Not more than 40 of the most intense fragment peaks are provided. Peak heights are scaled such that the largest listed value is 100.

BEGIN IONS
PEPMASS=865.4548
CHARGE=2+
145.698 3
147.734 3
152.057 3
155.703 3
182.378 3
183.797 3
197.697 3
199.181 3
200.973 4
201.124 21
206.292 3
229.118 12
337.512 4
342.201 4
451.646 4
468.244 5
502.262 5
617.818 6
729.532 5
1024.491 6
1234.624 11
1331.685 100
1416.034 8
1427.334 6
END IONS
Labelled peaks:
1024.491 → y8+
1234.624 → y10+
617.818 → y10++
1331.685 → y11+
229.118 → b2+
342.201 → b3+
201.124 → a2+
Likeliest peptide: DILGPPLYELEVSER
Certainty: 0.90
Precursor error: +0.9 ppm; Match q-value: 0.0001; Measured neutral mass: 1728.895 Da

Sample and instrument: Organism of origin: Mus musculus. Sample conditions: material: RNA pull-down eluate from differentiated neuronal cell lysate; extract: desthiobiotinylated RNA affinity purification. Cleavage enzyme: trypsin. Acquired on Q Exactive HF. Fragments with a clear isotope pattern were recalculated as singly charged ions.